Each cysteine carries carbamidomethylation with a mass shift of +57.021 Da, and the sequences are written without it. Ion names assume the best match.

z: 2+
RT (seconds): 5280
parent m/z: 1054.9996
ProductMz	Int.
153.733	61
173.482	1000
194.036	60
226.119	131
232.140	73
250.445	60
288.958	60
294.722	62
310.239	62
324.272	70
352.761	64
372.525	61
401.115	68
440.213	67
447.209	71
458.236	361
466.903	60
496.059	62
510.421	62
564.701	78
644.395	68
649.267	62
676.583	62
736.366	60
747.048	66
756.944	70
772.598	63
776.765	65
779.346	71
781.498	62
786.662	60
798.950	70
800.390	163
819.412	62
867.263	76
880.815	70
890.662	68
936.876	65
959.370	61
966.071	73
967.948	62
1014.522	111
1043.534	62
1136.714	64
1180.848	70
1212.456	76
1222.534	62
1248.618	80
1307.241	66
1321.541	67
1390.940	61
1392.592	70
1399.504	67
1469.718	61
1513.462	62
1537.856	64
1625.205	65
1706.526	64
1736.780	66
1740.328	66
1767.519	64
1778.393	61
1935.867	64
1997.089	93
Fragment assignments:
| m/z | ion |
|---|---|
| 232.14 | y2 |
| 458.24 | y4 |
| 800.39 | y8 |
| 1014.52 | y10 |
| 1248.62 | y12 |
| 226.12 | b3-H2O |
Sequences that fit:
#1 ATALCQTDAYTLGGLDPEGR - 90%
PTMs: only the fixed ones
Molecular formula: C88H141N25O33S
Error: +0.1 ppm
Cleavages seen: 5 of 19
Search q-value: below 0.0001
Protein: S-(hydroxymethyl)glutathione dehydrogenase (CHLRE_12g543400v5, A0A2K3D6R4)
Location: 44-63
Precursor neutral mass: 2107.985 Da
Residues the ladder does not order: A1-D8, A9-Y10, T11-L12, G13-D16, P17-E18, G19-R20

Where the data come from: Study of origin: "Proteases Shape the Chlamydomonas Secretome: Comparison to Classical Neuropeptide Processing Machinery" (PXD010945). Taxonomy: Chlamydomonas reinhardtii. Conditions of this sample: material: soluble secretome of mating gametes; extract: SDS-PAGE gel slice, tryptic digest. Enzyme used for proteolysis: trypsin. Peptides were fragmented with HCD and the spectra were recorded on Orbitrap Fusion.